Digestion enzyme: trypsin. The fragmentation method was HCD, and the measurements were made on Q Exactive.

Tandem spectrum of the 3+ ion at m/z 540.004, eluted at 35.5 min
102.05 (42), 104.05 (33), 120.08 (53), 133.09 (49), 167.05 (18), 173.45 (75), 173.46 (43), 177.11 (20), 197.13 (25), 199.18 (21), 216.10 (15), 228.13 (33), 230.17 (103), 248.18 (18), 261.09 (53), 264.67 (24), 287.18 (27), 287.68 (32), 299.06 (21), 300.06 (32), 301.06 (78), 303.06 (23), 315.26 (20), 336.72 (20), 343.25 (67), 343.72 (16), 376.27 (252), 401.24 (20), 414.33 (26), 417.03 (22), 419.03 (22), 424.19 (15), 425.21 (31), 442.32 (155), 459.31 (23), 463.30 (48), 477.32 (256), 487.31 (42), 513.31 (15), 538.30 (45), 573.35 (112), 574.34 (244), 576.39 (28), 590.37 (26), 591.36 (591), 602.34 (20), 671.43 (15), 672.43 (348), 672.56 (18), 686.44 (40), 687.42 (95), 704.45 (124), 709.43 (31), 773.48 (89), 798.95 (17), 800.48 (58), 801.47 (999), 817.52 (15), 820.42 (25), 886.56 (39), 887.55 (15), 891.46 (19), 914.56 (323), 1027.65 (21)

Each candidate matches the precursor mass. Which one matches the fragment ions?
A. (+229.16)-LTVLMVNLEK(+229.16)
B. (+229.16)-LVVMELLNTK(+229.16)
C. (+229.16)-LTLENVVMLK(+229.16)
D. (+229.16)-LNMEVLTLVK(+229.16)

Candidate B. How many b and y ions match? 3 for A, 10 for B, 4 for C and 2 for D.

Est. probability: 99%
Fragment annotation:
102.05 imm E
104.05 imm M
216.10 internal-NT
228.13 internal-LN
230.17 whole tag
261.09 internal-ME
287.18 y3-H2O^2
287.68 y3-NH3^2
315.26 a1
343.25 b1
343.72 y4-H2O^2
376.27 y1
414.33 a2
442.32 b2
459.31 y2-H2O
477.32 y2
573.35 y3-H2O
574.34 y3-NH3
591.36 y3
672.43 b4
686.44 y4-H2O
687.42 y4-NH3
704.45 y4
773.48 a5
801.47 b5
886.56 a6
914.56 b6
1027.65 b7